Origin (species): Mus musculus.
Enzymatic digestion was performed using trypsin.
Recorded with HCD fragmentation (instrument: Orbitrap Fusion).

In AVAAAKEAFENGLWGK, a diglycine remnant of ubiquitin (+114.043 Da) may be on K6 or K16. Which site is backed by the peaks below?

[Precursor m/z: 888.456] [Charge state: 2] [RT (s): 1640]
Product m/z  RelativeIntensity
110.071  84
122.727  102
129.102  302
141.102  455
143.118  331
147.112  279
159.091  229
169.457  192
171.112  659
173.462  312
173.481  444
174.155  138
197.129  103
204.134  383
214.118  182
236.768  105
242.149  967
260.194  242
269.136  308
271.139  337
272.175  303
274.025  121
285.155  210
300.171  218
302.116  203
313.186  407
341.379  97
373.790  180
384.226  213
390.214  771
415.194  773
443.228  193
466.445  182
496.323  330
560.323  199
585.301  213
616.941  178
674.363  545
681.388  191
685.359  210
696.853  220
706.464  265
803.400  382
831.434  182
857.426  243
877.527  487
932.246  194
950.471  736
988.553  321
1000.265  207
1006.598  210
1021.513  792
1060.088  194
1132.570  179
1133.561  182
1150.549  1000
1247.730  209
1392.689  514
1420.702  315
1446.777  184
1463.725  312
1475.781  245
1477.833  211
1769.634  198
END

Supporting ion data: y3 at 390.214, y9 at 1021.513 and y10 at 1150.549. Fit: K6, not K16. The modified site is K6, giving AVAAAK(+114.04)EAFENGLWGK.

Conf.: near certain, 99%
Annotated peaks: y1-H2O = 129.102, a2 = 143.118, y1 = 147.112, Imm-W = 159.091, b2 = 171.112, y2 = 204.134, internal AAA = 214.118, b3 = 242.149, internal LW-CO = 272.175, internal NGL = 285.155, internal LW = 300.171, b4 = 313.186, b5 = 384.226, y3 = 390.214, y5 = 560.323, y6 = 674.363, y11++ = 696.853, y7 = 803.400, y8 = 950.471, y9 = 1021.513, y10 = 1150.549, y11 = 1392.689, y12 = 1463.725